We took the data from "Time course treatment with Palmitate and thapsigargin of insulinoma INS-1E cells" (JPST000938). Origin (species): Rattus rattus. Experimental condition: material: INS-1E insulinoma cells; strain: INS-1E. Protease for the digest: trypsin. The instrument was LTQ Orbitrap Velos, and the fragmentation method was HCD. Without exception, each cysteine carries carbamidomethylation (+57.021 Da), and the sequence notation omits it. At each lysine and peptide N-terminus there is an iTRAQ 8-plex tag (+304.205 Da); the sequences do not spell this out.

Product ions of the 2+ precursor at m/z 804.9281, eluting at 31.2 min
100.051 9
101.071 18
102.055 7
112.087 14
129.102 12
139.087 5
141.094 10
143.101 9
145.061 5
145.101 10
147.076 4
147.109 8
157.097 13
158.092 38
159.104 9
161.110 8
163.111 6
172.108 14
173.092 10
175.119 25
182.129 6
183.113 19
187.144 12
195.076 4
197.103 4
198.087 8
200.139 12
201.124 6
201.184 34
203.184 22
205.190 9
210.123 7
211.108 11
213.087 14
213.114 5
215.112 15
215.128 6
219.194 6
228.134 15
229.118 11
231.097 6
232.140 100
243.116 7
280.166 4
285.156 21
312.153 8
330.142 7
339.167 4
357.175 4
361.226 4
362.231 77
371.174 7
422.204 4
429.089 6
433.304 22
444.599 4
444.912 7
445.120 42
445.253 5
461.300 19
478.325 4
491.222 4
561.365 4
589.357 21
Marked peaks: 232.140 [y2] | 362.231 [b1] | 158.092 [y1-17] | 175.119 [y1] | 433.304 [a2] | 589.357 [b3] | 461.300 [b2] | 101.071 [immonium Q] | 215.112 [y2-17] | 112.087 [immonium R-17] | 330.142 [y3-17] | 102.055 [immonium E] | 491.222 [y5] | 561.365 [a3] | 357.175 [QVE internal] | 339.167 [QVE-18 internal]
Best match: GVQVETISSGDGR [near certain, 99%]
Calculated mass: 1607.8422 Da | Intensity explained: 45% | Bonds covered: 6 of 12 | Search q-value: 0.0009 | Order taken from the database: V4-S8, S9-D11